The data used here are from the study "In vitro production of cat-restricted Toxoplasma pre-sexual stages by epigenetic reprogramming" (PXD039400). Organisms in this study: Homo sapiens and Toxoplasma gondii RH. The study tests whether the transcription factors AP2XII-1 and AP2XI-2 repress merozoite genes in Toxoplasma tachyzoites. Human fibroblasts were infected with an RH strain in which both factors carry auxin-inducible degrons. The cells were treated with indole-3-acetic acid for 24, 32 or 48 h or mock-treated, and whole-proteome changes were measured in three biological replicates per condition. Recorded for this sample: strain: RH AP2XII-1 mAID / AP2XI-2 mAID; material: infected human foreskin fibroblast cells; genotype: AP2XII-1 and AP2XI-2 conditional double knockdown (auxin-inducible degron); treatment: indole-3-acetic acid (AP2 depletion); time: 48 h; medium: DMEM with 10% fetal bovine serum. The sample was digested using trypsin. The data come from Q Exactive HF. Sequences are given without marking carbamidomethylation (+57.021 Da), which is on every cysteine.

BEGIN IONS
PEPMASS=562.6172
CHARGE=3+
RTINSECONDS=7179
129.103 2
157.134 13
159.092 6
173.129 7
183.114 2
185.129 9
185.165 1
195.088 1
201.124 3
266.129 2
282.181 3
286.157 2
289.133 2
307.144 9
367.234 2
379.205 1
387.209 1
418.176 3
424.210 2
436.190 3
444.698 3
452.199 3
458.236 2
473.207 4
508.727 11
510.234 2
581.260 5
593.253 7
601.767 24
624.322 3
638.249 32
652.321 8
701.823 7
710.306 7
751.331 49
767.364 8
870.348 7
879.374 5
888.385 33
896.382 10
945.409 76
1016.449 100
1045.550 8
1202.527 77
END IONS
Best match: ALVTVWAGHLSDECK (prob. 0.99)
Molecular formula: C74H116N20O23S
Monoisotopic mass: 1684.8243 Da
Error: +3.2 ppm
Bond coverage: 10 of 14
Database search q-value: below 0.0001
Protein match: 60S ribosomal protein L3, putative (BN1205_068250, B9PMX8)
Location: 101-115
Species: Toxoplasma gondii
Neutral mass: 1684.830 Da
Peak labels: [(307.144, "y2"), (436.190, "y3"), (638.249, "y5"), (751.331, "y6"), (888.385, "y7"), (444.698, "y7++"), (945.409, "y8"), (473.207, "y8++"), (1016.449, "y9"), (508.727, "y9++"), (1202.527, "y10"), (601.767, "y10++"), (701.823, "y12++"), (185.129, "b2"), (129.103, "y1-H2O"), (289.133, "y2-H2O"), (418.176, "y3-H2O"), (593.253, "y10-NH3++"), (367.234, "b4-H2O"), (157.134, "a2"), (173.129, "internal VT-CO"), (183.114, "internal VT-H2O"), (195.088, "internal GH"), (201.124, "internal VT"), (286.157, "internal VW"), (159.092, "Imm-W")]